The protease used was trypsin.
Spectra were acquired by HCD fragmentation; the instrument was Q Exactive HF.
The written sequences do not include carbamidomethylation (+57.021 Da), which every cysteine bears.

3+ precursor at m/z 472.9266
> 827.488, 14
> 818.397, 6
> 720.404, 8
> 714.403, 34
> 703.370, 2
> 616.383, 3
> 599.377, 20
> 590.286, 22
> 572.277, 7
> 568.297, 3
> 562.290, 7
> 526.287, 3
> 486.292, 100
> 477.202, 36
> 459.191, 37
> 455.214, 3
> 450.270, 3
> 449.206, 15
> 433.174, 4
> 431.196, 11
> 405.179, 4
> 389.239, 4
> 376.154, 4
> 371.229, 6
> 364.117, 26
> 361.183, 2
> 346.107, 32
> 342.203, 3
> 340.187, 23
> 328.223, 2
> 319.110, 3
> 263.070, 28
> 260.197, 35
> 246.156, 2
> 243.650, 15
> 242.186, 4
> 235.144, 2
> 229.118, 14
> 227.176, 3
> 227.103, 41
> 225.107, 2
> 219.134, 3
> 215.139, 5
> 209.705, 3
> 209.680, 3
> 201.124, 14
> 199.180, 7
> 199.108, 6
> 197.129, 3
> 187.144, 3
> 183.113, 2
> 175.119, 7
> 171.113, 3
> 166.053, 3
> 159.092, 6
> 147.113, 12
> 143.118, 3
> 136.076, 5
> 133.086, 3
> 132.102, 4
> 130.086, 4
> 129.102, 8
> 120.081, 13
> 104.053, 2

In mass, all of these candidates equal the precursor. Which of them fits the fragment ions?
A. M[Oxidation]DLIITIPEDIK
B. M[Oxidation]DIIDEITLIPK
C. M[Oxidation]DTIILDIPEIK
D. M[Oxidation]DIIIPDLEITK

The answer is M[Oxidation]DTIILDIPEIK, option C.

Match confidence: 0.99
Peak annotations: y1 (147.113) | y2 (260.197) | y3 (389.239) | y4 (486.292) | y4(2+) (243.650) | y5 (599.377) | y6 (714.403) | y7 (827.488) | b2 (263.070) | b3 (364.117) | b4 (477.202) | b5 (590.286) | b6 (703.370) | b7 (818.397) | y1-H2O (129.102) | y1-NH3 (130.086) | y2-H2O (242.186) | y3-H2O (371.229) | b3-H2O (346.107) | b4-H2O (459.191) | b5-CH4SO (526.287) | b5-H2O (572.277) | a4 (449.206) | a5 (562.290) | internal-TI-CO (187.144) | internal-TI-H2O (197.129) | internal-PE-CO (199.108) | internal-II-CO (199.180) | internal-LD-CO (201.124) | internal-TI (215.139) | internal-PE (227.103) | internal-II (227.176) | internal-LD (229.118) | internal-TII (328.223) | internal-IPE (340.187) | internal-ILD (342.203) | internal-DIPE (455.214) | imm. M (104.053)